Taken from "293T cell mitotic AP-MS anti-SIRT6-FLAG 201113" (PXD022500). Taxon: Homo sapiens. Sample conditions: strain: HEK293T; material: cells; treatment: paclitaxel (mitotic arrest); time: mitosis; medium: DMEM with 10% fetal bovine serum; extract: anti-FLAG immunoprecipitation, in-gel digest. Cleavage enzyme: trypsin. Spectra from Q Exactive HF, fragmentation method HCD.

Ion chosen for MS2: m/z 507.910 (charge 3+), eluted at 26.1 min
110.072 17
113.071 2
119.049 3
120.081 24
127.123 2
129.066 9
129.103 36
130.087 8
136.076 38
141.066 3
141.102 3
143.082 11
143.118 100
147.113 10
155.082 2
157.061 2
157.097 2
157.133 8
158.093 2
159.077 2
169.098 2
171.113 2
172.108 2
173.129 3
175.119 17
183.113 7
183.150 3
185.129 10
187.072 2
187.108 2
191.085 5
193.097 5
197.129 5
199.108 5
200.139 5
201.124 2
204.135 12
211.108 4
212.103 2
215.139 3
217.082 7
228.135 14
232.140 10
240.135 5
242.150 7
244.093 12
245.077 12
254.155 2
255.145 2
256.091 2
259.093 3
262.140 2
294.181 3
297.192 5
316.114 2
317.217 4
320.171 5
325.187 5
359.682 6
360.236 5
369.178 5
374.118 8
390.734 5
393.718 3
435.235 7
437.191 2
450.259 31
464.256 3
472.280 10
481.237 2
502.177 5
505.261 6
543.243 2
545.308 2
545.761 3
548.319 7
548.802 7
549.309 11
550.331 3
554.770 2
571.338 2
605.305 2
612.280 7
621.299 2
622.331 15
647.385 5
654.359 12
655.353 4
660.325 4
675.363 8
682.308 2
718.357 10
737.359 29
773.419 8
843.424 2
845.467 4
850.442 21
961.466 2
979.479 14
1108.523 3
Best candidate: [Carbamidomethyl]-IGADEEIDDFKGR
Certainty: 85%
Modified residues: carbamidomethylation on the N-terminus | Formula: C64H100N18O25 | Explained intensity: 40% | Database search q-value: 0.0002 | Protein: Peptidyl-prolyl cis-trans isomerase-like 4 (PPIL4, Q8WUA2) | Protein positions: 191-203 | Species: Homo sapiens | Neutral mass: 1520.708 Da | Residues the ladder does not order: none
Assignments:
- y1, 175.119
- y2, 232.140
- y3, 360.236
- y4++, 254.155
- y5, 622.331
- y6, 737.359
- y6++, 369.178
- y7, 850.442
- y8, 979.479
- y9, 1108.523
- y9++, 554.770
- y10++, 612.280
- b1, 171.113
- b2, 228.135
- b5, 543.243
- y1-NH3, 158.093
- y3-NH3++, 172.108
- y5-NH3, 605.305
- y8-H2O, 961.466
- y8-H2O++, 481.237
- y9-H2O++, 545.761
- a1, 143.118
- a2, 200.139
- int(GAD), 244.093
- int(ADE), 316.114
- int(DEE), 374.118
- imm. F, 120.081